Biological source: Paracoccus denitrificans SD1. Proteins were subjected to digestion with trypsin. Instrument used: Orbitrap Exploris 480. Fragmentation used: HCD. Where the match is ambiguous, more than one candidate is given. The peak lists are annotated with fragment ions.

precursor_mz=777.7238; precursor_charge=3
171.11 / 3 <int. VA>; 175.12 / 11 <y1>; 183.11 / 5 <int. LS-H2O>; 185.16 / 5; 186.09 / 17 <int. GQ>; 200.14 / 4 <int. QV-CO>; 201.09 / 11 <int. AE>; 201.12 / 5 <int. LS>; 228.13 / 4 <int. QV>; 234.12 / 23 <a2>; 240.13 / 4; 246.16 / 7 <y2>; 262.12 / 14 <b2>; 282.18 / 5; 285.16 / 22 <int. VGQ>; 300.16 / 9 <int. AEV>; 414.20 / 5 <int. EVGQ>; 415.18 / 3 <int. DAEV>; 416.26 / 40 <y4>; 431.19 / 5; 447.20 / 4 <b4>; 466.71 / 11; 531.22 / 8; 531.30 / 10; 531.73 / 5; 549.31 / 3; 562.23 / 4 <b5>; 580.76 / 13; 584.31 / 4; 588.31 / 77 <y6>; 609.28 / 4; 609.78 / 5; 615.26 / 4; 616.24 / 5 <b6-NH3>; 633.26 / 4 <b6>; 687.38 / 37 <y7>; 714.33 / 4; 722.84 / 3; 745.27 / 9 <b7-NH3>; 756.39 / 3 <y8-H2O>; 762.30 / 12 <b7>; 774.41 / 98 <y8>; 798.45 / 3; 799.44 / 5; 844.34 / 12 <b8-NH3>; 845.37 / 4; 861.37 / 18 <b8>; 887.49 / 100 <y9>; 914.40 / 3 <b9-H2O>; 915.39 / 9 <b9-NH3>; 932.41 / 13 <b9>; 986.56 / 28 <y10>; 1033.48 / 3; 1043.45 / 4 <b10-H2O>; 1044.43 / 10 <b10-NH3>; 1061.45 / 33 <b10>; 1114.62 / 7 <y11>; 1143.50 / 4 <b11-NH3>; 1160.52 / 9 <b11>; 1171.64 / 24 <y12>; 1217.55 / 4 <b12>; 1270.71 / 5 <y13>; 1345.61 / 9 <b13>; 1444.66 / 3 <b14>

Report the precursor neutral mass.
Computed: 2330.150 Da. Method: (m/z − 1.00728) × 3.

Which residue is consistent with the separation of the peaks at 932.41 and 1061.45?
The gap is 129.04, which matches glutamate (E), residue mass 129.04.

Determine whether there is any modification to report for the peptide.
No, none to report.

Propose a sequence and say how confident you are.
NFGQDAEVAEVGQVLSVGDGIAR
Assignment confidence: 99%
Competing matches: none

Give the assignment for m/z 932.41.
The signal at m/z 932.41 corresponds to b9, namely the first 9 residues (NFGQDAEVA), charge 1+.

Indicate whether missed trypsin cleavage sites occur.
No.